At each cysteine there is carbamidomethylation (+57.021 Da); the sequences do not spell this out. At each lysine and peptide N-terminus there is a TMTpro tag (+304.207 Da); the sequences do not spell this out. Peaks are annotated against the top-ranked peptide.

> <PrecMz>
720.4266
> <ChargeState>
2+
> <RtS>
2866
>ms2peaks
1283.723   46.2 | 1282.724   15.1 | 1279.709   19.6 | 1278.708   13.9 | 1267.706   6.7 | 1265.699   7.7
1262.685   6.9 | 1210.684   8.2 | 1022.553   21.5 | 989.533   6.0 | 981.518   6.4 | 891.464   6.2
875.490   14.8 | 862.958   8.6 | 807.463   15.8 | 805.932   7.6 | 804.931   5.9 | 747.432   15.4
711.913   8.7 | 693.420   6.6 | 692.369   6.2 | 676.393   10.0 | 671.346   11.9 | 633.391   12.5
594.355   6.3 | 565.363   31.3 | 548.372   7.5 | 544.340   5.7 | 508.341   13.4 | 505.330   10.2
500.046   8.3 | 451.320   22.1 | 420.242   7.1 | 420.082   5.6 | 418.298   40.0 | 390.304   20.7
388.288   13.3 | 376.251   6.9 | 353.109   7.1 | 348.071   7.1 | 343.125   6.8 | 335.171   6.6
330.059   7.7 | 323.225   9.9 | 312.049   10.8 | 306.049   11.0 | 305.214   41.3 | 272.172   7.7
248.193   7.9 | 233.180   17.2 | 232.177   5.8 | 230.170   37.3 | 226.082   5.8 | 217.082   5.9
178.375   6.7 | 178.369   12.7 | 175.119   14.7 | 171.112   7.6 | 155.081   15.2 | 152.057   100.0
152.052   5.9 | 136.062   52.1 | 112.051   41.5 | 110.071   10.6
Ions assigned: 451.320 = y1 +K, 508.341 = y2 +G, 565.363 = y3 +G, 693.420 = y4 +Q, 807.463 = y5 +N, 1022.553 = y7 +SQ, 418.298 = b1 +L, 505.330 = b2 +S, 633.391 = b3 +Q, 747.432 = b4 +N, 875.490 = b5 +Q, 989.533 = b7 +GG, 676.393 = y4-NH3, 390.304 = a1, 711.913 = precursor-NH3^2, 305.214 = intact tag
Potential peptides: {"LSQNQGGK": 0.99}
Elemental formula: C49[13C]14H108N14[15N]4O19 | Calculated mass: 1438.8389 Da | Mass error: -0.2 ppm | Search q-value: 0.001 | Measured neutral mass: 1438.839 Da | Specificity: one end was not made by the enzyme

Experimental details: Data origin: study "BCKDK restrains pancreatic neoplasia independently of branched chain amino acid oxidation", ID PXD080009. The sample analysed here came from Mus musculus. The sample: material: pancreas tissue; extract: phosphopeptide enrichment (Fe-NTA). The peptides come from proteins digested with trypsin. Fragment spectra were generated by HCD and measured on Orbitrap Fusion Lumos.